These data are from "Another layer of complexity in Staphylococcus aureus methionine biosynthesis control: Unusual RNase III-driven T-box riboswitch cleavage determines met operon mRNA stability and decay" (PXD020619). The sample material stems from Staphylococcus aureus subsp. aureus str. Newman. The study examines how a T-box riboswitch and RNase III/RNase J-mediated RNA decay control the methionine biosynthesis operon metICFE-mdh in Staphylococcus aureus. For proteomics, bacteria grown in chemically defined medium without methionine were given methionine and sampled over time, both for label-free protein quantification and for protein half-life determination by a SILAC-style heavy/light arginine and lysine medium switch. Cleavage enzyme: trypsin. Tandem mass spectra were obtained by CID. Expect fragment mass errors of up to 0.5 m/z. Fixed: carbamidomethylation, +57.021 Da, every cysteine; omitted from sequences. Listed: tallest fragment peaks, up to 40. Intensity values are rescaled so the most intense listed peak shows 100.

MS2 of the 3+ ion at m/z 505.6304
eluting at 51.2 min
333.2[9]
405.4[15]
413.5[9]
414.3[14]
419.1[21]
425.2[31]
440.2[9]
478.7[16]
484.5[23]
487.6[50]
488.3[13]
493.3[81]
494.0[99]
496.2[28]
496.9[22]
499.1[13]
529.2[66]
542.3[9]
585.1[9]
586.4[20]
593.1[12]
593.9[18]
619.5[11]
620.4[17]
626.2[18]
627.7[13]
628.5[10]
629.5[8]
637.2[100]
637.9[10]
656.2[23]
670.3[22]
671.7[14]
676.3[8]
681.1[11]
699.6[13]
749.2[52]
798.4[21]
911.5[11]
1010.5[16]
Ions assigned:
* 333.2 = y3-H2O
* 414.3 = y7^2
* 425.2 = y11^3
* 440.2 = b4-H2O
* 478.7 = y8^2
* 487.6 = y4
* 529.2 = y9^2
* 542.3 = b5-NH3
* 586.4 = y5
* 593.9 = y10^2
* 637.2 = y11^2
* 670.3 = b6-H2O
* 681.1 = b12^2
* 699.6 = y6
* 798.4 = b7-H2O
* 911.5 = b8-H2O
* 1010.5 = b9-H2O
Possible identities: {"QLSETEQLVK(+8.01)PVK(+8.01)": 0.99}
Theoretical neutral mass: 1513.8687 Da
Mass error: +0.5 ppm
Share of listed intensity explained: 45%
Backbone bonds with an ion: 9 of 12
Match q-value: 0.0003
Protein's organism: Staphylococcus aureus
Measured neutral mass: 1513.869 Da
Order taken from the database: Q1-L2, K10-V12